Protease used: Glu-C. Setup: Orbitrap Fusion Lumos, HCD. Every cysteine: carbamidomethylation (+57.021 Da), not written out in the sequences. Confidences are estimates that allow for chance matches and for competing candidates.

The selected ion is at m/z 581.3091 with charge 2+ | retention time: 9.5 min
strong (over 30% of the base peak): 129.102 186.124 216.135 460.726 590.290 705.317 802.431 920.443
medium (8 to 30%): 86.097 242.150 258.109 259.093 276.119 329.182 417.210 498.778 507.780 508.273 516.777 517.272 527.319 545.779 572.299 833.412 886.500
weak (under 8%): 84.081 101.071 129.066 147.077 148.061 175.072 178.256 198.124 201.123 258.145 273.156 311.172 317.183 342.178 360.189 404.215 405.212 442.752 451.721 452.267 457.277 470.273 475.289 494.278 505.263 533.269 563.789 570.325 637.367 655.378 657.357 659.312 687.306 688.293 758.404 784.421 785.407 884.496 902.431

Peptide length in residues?
Residue count: 11.

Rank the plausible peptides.
SSGKPLSTKQE, 0.99

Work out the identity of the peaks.
Imm-K-NH3 (84.081) | Imm-L/I (86.097) | Imm-Q (101.071) | a2 (147.077) | y1 (148.061) | b2 (175.072) | y2-H2O (258.109) | y2-NH3 (259.093) | int. SGK (273.156) | y2 (276.119) | int. STK (317.183) | b7++ (329.182) | b4-H2O (342.178) | b4 (360.189) | y3 (404.215) | y9++ (494.278) | b10-H2O++ (498.778) | y4 (505.263) | b10++ (507.780) | int. PLSTK (527.319) | b6 (570.325) | precursor-H2O++ (572.299) | int. PLSTKQ (655.378) | b7 (657.357) | b8 (758.404) | y7-H2O (784.421) | y7-NH3 (785.407) | y7 (802.431) | b9 (886.500)

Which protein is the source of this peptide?
Mitotic interactor and substrate of PLK1 (MISP, Q8IVT2), residues 473 to 483.